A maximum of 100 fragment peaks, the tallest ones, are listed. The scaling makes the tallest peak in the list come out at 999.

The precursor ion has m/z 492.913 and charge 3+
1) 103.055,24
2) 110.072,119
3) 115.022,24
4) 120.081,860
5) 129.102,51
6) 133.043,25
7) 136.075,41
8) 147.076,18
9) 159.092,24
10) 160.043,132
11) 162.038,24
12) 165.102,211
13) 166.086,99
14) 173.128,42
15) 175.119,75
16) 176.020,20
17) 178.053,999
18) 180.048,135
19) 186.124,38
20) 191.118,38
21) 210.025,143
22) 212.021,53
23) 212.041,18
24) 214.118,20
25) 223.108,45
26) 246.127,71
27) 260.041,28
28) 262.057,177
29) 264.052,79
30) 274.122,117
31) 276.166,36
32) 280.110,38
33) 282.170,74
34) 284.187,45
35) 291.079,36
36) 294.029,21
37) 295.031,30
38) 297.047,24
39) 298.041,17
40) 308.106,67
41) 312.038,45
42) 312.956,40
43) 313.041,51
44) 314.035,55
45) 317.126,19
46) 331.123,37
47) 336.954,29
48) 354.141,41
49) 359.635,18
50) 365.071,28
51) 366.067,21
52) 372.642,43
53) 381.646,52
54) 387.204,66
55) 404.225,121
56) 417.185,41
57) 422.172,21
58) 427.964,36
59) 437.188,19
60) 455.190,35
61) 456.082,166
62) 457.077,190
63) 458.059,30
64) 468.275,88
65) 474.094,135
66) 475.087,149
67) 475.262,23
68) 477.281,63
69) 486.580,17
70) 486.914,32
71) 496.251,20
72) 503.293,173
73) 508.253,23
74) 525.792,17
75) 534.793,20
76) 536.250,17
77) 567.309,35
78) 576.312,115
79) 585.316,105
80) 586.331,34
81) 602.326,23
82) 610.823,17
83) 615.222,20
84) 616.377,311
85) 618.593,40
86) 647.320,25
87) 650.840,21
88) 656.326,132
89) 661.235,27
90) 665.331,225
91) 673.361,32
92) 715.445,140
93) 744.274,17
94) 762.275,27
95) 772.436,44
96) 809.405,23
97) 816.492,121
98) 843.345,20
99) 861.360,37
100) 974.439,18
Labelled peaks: 175.12 [y1], 276.17 [y2], 404.23 [y3], 503.29 [y4], 616.38 [y5], 715.45 [y6], 816.49 [y7], 477.28 [y8^2], 534.79 [y9^2], 585.32 [y10^2], 665.33 [y11^2], 308.11 [b2], 661.24 [b5], 331.12 [b5^2], 381.65 [b6^2], 861.36 [b7], 974.44 [b8], 468.28 [y8-18^2], 525.79 [y9-18^2], 576.31 [y10-18^2], 656.33 [y11-18^2], 744.27 [b6-18], 372.64 [b6-18^2], 843.35 [b7-18], 422.17 [b7-18^2], 280.11 [a2], 486.91 [precursor-18^3], 354.14 [internal TDH], 455.19 [internal TDHT], 110.07 [Imm-H], 120.08 [Imm-F], 133.04 [Imm-C(cam)]
Candidates, best first: {"FC[Carbamidomethyl]TDHTVLVQTR": "very high, 99%"}
Modified residues: carbamidomethylation on C2
Monoisotopic mass: 1475.7191 Da
Bonds covered: 11 of 11
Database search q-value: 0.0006
Source protein: Fibronectin (FN1, P02751)
Observed mass: 1475.717 Da
Stretches of unproven order: none

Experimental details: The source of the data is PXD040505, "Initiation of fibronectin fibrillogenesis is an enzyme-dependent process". The sample analysed here came from Homo sapiens. The proteins had been digested by trypsin. Fragmentation technique: HCD.